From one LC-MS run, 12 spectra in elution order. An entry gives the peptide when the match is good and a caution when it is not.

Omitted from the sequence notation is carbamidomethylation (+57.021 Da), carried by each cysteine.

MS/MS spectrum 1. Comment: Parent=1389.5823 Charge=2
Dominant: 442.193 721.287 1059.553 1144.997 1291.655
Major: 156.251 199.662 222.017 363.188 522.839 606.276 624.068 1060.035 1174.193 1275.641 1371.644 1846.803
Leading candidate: SGDETPGSEAPGDKAVEEQGDDQDSEK isolated at M+1 [toss-up, 60%]
Matched peaks: 363.19: y3 | 442.19: internal PGSEA | 606.28: y5 | 721.29: y6 | 1846.80: y17

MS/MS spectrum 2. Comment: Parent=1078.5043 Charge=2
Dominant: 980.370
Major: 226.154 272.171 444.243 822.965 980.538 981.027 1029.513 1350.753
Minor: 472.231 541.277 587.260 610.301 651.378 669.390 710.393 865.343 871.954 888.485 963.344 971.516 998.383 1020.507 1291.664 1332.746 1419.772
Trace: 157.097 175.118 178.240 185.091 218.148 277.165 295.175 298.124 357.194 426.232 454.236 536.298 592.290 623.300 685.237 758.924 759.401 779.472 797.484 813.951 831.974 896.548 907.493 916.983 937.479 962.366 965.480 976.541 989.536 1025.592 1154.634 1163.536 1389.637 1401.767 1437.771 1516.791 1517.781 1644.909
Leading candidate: S(+79.97)P(+15.99)MPKS(+79.97)PVEEVKPKPEAK isolated at M+2 [toss-up, 55%]; or S(+79.97)PM(+15.99)PKS(+79.97)PVEEVKPKPEAK isolated at M+2 [toss-up, 45%]
The doubt is over which residue is modified.
Taxon: Mus musculus
Matched peaks under the best match: 218.15: y2 | 357.19: internal MPK | 426.23: y4-H2O | 444.24: y4 | 651.38: y6-H2O | 669.39: y6 | 710.39: y13-H3PO4(2+) | 779.47: y7-H2O | 797.48: y7 | 822.97: y15-H3PO4(2+) | 871.95: y15(2+) | 888.49: y16-H3PO4(2+) | 896.55: y8 | 937.48: y16(2+) | 1025.59: y9 | 1154.63: y10 | 1332.75: y12-H2O | 1350.75: y12 | 1419.77: y13-H3PO4 | 1644.91: y15-H3PO4

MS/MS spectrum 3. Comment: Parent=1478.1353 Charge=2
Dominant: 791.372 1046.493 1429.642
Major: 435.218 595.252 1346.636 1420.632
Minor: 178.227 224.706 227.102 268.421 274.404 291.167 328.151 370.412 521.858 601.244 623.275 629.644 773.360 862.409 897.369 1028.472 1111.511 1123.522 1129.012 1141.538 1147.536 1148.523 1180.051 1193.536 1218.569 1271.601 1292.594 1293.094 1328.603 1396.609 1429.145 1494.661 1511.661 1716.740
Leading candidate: GSEPETPSEKVEGS(+79.97)N(+0.98)GAATPSAPVCGSGSK [very likely, 90%]
Formula: C116H188N33O53PS; Precursor error: +2.4 ppm; Taxon: Mus musculus
Matched peaks: 227.10: internal EP | 291.17: y3 | 328.15: internal PET | 435.22: y5 | 595.25: y6 | 601.24: b6 | 773.36: y8-H2O | 791.37: y8 | 862.41: y9 | 1028.47: y11-H2O | 1046.49: y11 | 1123.52: b11-H2O | 1129.01: y24-H3PO4(2+) | 1141.54: b11 | 1147.54: y12 | 1218.57: y13 | 1271.60: y14-H2O | 1292.59: y27-H3PO4(2+) | 1293.09: y27-H3PO4(2+) M+1 | 1346.64: y15 | 1396.61: b14-H3PO4 | 1429.15: prec-H3PO4(2+) | 1511.66: b15-H3PO4 | 1716.74: y19-H3PO4

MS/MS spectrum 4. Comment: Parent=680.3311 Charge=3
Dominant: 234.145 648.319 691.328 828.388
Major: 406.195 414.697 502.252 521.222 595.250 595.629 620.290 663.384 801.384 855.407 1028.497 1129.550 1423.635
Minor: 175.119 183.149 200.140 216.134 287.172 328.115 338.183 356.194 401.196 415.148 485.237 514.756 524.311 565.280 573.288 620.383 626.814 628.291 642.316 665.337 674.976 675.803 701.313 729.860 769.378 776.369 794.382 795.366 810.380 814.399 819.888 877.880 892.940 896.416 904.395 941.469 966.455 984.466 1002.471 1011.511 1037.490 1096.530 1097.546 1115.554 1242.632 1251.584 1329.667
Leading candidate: DSSALN(+0.98)HSSKPLPMAPEEK [toss-up, 45%]
Matched peaks: 401.20: y7(2+) | 502.25: y4 | 573.29: y5 | 769.38: b15(2+) | 801.38: y7 | 1011.51: y9

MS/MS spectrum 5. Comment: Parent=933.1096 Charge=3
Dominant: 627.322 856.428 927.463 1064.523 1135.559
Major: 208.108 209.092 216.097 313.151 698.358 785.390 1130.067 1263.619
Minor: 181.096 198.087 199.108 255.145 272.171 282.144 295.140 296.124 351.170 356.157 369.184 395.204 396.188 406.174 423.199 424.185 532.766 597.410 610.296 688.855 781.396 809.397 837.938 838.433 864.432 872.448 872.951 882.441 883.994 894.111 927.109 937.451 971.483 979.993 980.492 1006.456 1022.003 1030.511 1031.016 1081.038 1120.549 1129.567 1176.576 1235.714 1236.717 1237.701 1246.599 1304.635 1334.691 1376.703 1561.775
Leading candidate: QPSQPTTSQS(+79.97)LGQLQAHAASAPGSNPR isolated at M+1 [likely, 80%]; or QPSQPTTS(+79.97)QSLGQLQAHAASAPGSNPR isolated at M+1 [long shot, 15%]
The doubt is over which residue is modified.
Matched peaks under the best match: 181.10: internal PT-H2O | 198.09: internal SQ-H2O | 199.11: internal PT | 208.11: b2-H2O | 209.09: b2-NH3 | 216.10: internal SQ | 255.15: y2-NH3 | 272.17: y2 | 295.14: b3-H2O | 296.12: b3-NH3 | 313.15: b3 | 356.16: internal PGSN | 369.18: y3-NH3 | 423.20: b4-H2O | 424.19: b4-NH3 | 532.77: y11(2+) | 610.30: y6-NH3 | 627.32: y6 | 688.86: y14(2+) | 698.36: y7 | 781.40: y16(2+) | 785.39: y8 | 837.94: y17(2+) | 838.43: y17(2+) M+1 | 856.43: y9 | 872.45: y18-H3PO4(2+) | 872.95: y18-H3PO4(2+) M+1 | 927.46: y10 | 979.99: y20-H3PO4(2+) | 980.49: y20-H3PO4(2+) M+1 | 1006.46: b19(2+) | 1030.51: y21-H3PO4(2+) | 1031.02: y21-H3PO4(2+) M+1 | 1064.52: y11 | 1081.04: y22-H3PO4(2+) | 1129.57: y23-H3PO4(2+) | 1130.07: y23-H3PO4(2+) M+1 | 1135.56: y12 | 1246.60: y13-NH3 | 1263.62: y13 | 1376.70: y14 | 1561.78: y16

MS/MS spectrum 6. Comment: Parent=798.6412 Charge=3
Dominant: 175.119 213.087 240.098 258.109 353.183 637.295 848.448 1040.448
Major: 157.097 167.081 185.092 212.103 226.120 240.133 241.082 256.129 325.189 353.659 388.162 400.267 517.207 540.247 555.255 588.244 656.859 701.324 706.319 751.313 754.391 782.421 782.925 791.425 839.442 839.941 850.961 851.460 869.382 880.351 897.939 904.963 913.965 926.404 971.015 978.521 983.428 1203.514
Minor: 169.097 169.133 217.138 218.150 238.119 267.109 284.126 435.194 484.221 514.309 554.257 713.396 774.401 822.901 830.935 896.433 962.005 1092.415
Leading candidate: SYHEAYEPDYGGGYS(+79.97)PSYDR isolated at M+1 [near certain, 98%]
Formula: C103H134N25O40P; Taxon: Mus musculus
Matched peaks: 175.12: y1 | 353.66: y6-H3PO4(2+) | 388.16: b3 | 435.19: y3-H2O | 517.21: b4 | 540.25: y4 | 588.24: b5 | 637.30: y5 | 706.32: y6-H3PO4 | 751.31: b6 | 869.38: y7-H3PO4 | 880.35: b7 | 926.40: y8-H3PO4 | 983.43: y9-H3PO4 | 1040.45: y10-H3PO4 | 1092.42: b9 | 1203.51: y11-H3PO4

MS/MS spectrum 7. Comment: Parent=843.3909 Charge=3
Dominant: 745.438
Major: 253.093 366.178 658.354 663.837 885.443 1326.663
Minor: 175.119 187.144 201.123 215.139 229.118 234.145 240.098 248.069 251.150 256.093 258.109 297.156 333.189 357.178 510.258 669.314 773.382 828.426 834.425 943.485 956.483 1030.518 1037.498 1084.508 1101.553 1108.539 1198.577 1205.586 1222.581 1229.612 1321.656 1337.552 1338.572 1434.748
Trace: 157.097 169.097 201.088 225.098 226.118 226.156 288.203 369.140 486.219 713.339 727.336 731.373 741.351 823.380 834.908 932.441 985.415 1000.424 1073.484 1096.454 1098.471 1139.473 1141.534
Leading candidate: DLQEQMEQAQQGGQAGPGQEELR isolated at M+1 [very likely, 95%]
Formula: C101H163N33O41S; Taxon: Mus musculus
Matched peaks: 175.12: y1 | 201.12: a2 | 226.12: internal AGP | 229.12: b2 | 288.20: y2 | 357.18: b3 | 486.22: b4 | 731.37: y6 | 828.43: y7 | 885.44: y8 | 956.48: y9 | 1198.58: y12

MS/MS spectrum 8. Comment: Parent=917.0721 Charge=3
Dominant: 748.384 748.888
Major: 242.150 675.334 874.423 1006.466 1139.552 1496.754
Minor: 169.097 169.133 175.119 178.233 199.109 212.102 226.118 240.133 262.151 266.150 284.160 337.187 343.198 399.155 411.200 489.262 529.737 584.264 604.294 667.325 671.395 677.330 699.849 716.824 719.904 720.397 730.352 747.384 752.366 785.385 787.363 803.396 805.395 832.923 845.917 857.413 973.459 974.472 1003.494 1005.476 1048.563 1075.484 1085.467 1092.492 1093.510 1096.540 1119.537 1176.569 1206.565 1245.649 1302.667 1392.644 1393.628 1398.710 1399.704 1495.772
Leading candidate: IQTS(+79.97)LTSASLGSADENSMAQADDNLK isolated at M+2 [long shot, 25%]; or IQTSLTS(+79.97)ASLGSADENSMAQADDNLK isolated at M+2 [long shot, 15%]; or IQTSLTSAS(+79.97)LGSADENSMAQADDNLK isolated at M+2 [long shot, 15%]; or IQTSLT(+79.97)SASLGSADENSMAQADDNLK isolated at M+2 [long shot, 15%]
The doubt is over which residue is modified.
Matched peaks under the best match: 242.15: b2 | 343.20: b3 | 489.26: y4 | 604.29: y5 | 675.33: y6 | 785.39: y7-H2O | 803.40: y7 | 857.41: y8-NH3 | 874.42: y8 | 1005.48: y9 | 1075.48: y10-NH3 | 1092.49: y10 | 1139.55: b11 | 1206.57: y11

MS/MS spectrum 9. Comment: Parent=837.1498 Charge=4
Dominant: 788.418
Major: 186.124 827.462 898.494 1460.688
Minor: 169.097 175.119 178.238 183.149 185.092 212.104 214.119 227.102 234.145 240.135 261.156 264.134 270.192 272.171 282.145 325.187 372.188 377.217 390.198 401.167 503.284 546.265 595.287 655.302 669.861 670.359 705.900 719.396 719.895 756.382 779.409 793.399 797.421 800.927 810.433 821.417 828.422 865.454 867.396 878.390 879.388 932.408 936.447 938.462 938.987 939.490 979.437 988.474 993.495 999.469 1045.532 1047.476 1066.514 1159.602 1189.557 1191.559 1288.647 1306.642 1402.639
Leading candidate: TPASSSETARPSNS(+79.97)PPLPPSLPLTGTAEEESR isolated at M+2 [long shot, 35%]; or TPASSSETARPS(+79.97)NSPPLPPSLPLTGTAEEESR isolated at M+2 [long shot, 5%]; or T(+79.97)PASSSETARPSNSPPLPPSLPLTGTAEEESR isolated at M+2 [long shot, 5%]
The doubt is over which residue is modified.
Matched peaks under the best match: 175.12: y1 | 595.29: y11(2+) | 878.39: y8 | 879.39: y8 M+1 | 938.46: y26(3+) | 979.44: y9 | 988.47: b10 | 1189.56: y11

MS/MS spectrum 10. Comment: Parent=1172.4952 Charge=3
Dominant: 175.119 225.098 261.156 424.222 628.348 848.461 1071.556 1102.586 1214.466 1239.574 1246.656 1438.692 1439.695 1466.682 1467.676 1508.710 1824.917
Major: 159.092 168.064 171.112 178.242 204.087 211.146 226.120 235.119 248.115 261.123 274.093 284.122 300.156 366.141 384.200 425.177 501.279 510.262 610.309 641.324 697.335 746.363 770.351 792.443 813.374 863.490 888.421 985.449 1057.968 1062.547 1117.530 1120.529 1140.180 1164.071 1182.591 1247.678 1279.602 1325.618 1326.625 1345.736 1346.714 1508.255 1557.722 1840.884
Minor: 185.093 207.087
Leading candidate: HSAES(+79.97)STSEDNSPEHPYLPLVTDEDSWYNK isolated at M+1 [long shot, 25%]; or HSAESS(+79.97)TSEDNSPEHPYLPLVTDEDSWYNK isolated at M+1 [long shot, 20%]; or HSAESSTSEDNS(+79.97)PEHPYLPLVTDEDSWYNK isolated at M+1 [long shot, 15%]; or HSAESSTS(+79.97)EDNSPEHPYLPLVTDEDSWYNK isolated at M+1 [long shot, 15%]
The doubt is over which residue is modified.
Matched peaks under the best match: 159.09: Imm-W | 204.09: b4-H2O(2+) | 207.09: b2-H2O | 225.10: b2 | 261.16: y2 | 424.22: y3 | 425.18: b4 | 610.31: y4 | 697.34: y5 | 1214.47: b12-H3PO4 | 1466.68: y12 | 1467.68: y12 M+1

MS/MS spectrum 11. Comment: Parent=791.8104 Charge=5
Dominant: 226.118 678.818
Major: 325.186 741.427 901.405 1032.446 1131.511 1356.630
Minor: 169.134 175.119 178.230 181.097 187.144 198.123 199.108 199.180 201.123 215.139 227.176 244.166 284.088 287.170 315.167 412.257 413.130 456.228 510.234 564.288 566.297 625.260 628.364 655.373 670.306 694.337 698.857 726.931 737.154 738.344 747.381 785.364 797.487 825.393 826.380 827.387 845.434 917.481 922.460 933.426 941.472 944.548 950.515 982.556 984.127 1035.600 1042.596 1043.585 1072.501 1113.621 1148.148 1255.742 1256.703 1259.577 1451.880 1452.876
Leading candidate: ATAAPT(+79.97)AASSTPPPEGATPQPGVHN(+0.98)LPVPTLFGTVKPAPK isolated at M+1 [likely, 65%]; or ATAAPTAASST(+79.97)PPPEGATPQPGVHNLPVPTLFGTVKPAPK isolated at M+2 [long shot, 10%]; or ATAAPTAASSTPPPEGAT(+79.97)PQPGVHNLPVPTLFGTVKPAPK isolated at M+2 [long shot, 5%]
Matched peaks under the best match: 226.12: b3-H2O | 244.17: y2 | 287.17: a4 | 315.17: b4 | 412.26: y4 | 566.30: b7-H3PO4 | 628.36: y12(2+) | 797.49: y8 | 944.55: y9 | 1035.60: y20(2+) | 1148.15: y22(2+) | 1255.74: y12 | 1451.88: y14 | 1452.88: y14 M+1

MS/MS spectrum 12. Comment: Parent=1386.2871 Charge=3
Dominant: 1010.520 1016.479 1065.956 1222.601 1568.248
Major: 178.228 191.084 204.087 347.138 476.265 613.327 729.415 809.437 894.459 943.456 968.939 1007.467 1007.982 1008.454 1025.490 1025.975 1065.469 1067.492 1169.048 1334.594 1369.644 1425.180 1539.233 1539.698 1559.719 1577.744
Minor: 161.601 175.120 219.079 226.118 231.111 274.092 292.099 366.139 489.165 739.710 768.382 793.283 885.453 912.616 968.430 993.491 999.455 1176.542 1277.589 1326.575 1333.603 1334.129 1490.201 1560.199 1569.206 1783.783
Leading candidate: SMQFDDSIGVLQANSQGFTPPGMDRSS(+79.97)PDNSPVHGMLR isolated at M+1 [likely, 65%]; or SMQFDDSIGVLQANSQGFTPPGMDRS(+79.97)SPDNSPVHGMLR isolated at M+1 [long shot, 5%]; or SMQFDDSIGVLQAN(+0.98)SQGFTPPGMDRS(+79.97)SPDNSPVHGMLR [long shot, 5%]
Matched peaks under the best match: 175.12: y1 | 191.08: a2 | 219.08: b2 | 347.14: b3 | 476.27: y4 | 613.33: y5 | 793.28: b7-H2O | 809.44: y7 | 993.49: y9-NH3 | 1010.52: y9 | 1016.48: y19-H3PO4(2+) | 1065.47: y19(2+) | 1169.05: y22-H3PO4(2+) | 1222.60: y11 | 1333.60: y25-H3PO4(2+) | 1539.23: y29-H3PO4(2+)

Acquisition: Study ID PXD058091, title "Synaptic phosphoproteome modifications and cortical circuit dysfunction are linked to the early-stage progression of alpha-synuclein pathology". The sample was prepared from Mus musculus. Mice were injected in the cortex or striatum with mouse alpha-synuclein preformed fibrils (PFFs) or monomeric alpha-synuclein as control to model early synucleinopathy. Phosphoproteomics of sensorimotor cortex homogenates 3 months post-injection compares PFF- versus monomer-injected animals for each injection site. Conditions of this sample: strain: C57; material: sensorimotor cortex homogenate; treatment: alpha-synuclein preformed fibrils; time: 3 months post-injection; extract: phosphopeptide enrichment (PolyMAC). enzyme=trypsin. MS2 spectra: HCD, acquired on Orbitrap Fusion Lumos.